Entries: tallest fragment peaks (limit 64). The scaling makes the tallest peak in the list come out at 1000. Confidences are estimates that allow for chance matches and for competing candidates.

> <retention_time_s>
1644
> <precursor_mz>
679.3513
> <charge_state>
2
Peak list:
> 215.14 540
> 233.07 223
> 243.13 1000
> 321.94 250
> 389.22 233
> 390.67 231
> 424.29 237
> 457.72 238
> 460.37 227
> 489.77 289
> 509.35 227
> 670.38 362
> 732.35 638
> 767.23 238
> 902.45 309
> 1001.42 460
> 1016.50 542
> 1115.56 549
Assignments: 732.35 is y7, 902.45 is y9 +GL, 1016.50 is y10 +N, 1115.56 is y11 +V, 243.13 is b2 +IE, 215.14 is a2
Candidate: IEVNGLNTESGPK
Reliability: 90%
Could also be: none close
Calculated mass: 1356.6885 Da; Mass error: -0.3 ppm; Share of listed intensity explained: 53%; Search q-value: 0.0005; Species: Chlorobaculum tepidum

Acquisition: Organism(s): Chlorobaculum tepidum TLS. Recorded for this sample: material: whole cell lysate; time: 40 hours post incubation. Proteins were digested with trypsin. Fragmented using HCD.